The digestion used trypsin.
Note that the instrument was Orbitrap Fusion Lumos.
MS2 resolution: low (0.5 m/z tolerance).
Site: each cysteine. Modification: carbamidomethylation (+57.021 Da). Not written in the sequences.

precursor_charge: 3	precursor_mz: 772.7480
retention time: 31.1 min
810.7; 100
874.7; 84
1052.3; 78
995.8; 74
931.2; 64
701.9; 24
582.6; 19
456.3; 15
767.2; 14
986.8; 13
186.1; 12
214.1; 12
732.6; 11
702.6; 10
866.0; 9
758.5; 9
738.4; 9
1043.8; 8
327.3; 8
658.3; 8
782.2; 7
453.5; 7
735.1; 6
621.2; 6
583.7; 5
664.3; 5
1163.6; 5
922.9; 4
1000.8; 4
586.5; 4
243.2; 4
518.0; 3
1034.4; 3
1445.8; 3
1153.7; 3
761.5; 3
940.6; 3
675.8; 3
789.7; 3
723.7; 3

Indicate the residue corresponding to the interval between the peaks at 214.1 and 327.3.
Here the gap is 113.2, a match for leucine or isoleucine (L/I) with its residue mass of 113.1.

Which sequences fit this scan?
NVLEIKGVNADEEYRGQLLR (99%)

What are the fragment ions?
a2 186.1; b2 214.1; b3 327.3; y7²⁺ 453.5; b4 456.3; y8²⁺ 518.0; y9²⁺ 582.6; y5 586.5; y16³⁺ 621.2; y17³⁺ 664.3; y11²⁺ 675.8; y18³⁺ 701.9; y12²⁺ 732.6; y19³⁺ 735.1; p-H2O³⁺ 767.2; y13²⁺ 782.2; y14²⁺ 810.7; b15²⁺ 866.0; y15²⁺ 874.7; y16²⁺ 931.2; y17-H2O²⁺ 986.8; y17²⁺ 995.8; y8 1034.4; y18²⁺ 1052.3; b11 1153.7; y9 1163.6; y12-H2O 1445.8